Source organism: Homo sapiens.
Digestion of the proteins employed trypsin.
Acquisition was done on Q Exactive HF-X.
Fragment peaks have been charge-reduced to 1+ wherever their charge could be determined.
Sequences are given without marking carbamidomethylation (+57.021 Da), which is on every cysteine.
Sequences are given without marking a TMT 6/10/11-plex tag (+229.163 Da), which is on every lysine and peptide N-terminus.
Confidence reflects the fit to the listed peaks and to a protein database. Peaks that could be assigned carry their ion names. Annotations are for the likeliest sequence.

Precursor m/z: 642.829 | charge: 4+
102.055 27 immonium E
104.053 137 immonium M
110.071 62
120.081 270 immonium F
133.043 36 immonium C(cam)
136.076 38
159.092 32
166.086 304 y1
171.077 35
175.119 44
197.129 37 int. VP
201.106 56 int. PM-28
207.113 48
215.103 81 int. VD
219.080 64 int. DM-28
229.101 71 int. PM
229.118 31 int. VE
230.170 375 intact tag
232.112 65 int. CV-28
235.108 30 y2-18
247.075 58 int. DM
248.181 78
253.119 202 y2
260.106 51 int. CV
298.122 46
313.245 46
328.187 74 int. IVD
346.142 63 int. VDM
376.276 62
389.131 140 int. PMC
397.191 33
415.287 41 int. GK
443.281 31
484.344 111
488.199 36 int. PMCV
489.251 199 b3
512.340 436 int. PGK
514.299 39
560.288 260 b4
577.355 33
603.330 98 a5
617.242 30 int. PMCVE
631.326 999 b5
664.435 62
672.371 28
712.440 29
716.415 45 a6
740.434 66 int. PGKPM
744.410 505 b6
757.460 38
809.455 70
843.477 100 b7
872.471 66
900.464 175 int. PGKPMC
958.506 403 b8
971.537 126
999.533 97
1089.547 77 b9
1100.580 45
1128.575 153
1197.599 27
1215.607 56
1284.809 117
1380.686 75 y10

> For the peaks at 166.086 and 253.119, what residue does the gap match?
Observed difference: 87.033. Matching residue: serine (S). Residue mass: 87.032.

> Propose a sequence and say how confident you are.
SGDAAIVDMVPGKPMCVESF
Confidence: very strong, 99%
Competing matches: none in contention

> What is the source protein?
Elongation factor 1-alpha 1 (EEF1A1, P68104), residues 396 to 415 (other genes whose proteins hold it: 1).